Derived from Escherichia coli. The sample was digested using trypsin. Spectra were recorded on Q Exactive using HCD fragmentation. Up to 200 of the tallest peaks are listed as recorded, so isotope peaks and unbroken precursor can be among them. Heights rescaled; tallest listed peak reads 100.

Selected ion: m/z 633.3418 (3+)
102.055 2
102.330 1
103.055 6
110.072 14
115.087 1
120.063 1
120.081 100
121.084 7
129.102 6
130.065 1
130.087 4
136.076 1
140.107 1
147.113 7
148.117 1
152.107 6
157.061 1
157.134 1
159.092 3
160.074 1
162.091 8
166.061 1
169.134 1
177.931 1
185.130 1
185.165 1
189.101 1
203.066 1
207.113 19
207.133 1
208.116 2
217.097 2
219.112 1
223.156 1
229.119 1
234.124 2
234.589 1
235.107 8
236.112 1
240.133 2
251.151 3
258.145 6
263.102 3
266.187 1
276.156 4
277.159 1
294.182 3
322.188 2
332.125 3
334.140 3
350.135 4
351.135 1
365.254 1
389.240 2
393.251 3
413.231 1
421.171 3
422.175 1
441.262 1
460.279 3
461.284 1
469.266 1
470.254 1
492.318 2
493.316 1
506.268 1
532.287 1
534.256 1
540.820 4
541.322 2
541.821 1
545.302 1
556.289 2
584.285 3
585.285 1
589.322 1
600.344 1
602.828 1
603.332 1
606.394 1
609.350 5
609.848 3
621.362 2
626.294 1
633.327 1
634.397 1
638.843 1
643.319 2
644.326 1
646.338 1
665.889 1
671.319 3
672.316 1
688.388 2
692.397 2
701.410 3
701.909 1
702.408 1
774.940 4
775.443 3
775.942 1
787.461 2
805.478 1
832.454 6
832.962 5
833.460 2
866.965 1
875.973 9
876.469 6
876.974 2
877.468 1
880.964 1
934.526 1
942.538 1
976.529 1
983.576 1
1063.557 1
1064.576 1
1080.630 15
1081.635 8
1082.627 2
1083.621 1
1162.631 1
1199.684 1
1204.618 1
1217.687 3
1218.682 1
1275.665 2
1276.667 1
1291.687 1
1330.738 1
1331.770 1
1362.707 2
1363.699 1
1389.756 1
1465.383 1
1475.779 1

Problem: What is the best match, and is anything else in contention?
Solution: FSDFALHPK(+68.03)VVEALEK - very strong, 99%

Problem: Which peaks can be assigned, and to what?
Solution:
147.113  y1+
276.156  y2+
389.240  y3+
460.279  y4+
589.322  y5+
688.388  y6+
787.461  y7+
983.576  y8+
1080.630  y9+
540.820  y9++
1217.687  y10+
609.350  y10++
665.889  y11++
701.410  y12++
774.940  y13++
832.454  y14++
875.973  y15++
235.107  b2+
350.135  b3+
556.289  b9++
129.102  y1-H2O+
130.087  y1-NH3+
258.145  y2-H2O+
1199.684  y10-H2O+
600.344  y10-H2O++
692.397  y12-H2O++
866.965  y15-H2O++
217.097  b2-H2O+
332.125  b3-H2O+
1291.687  b11-H2O+
207.113  a2+
157.134  AL-CO internal
185.130  AL internal
203.066  SD internal
219.112  FA internal
223.156  LH-CO internal
229.119  VE internal
251.151  LH internal
263.102  DF internal
266.187  PK(+68.03)-CO internal
294.182  PK(+68.03) internal
322.188  ALH internal
334.140  DFA internal
393.251  PK(+68.03)V internal
421.171  SDFA internal
492.318  PK(+68.03)VV internal
621.362  PK(+68.03)VVE internal
102.055  E immonium
110.072  H immonium
120.081  F immonium
121.084  F immonium iso1
148.117  y1+ iso1
208.116  a2+ iso1
236.112  b2+ iso1
277.159  y2+ iso1
351.135  b3+ iso1
422.175  SDFA internal iso1
461.284  y4+ iso1
541.322  y9++ iso1
541.821  y9++ iso2
609.848  y10++ iso1
701.909  y12++ iso1
702.408  y12++ iso2
775.443  y13++ iso1
775.942  y13++ iso2
832.962  y14++ iso1
833.460  y14++ iso2
876.469  y15++ iso1
876.974  y15++ iso2
877.468  y15++ iso3
1081.635  y9+ iso1
1218.682  y10+ iso1

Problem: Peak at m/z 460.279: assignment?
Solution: That peak, m/z 460.279, is y4+: the last 4 residues (ALEK), charge 1+.

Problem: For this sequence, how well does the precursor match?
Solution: Expected m/z 633.3401; deviation +2.6 ppm.

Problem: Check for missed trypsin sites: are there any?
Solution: No missed cleavages.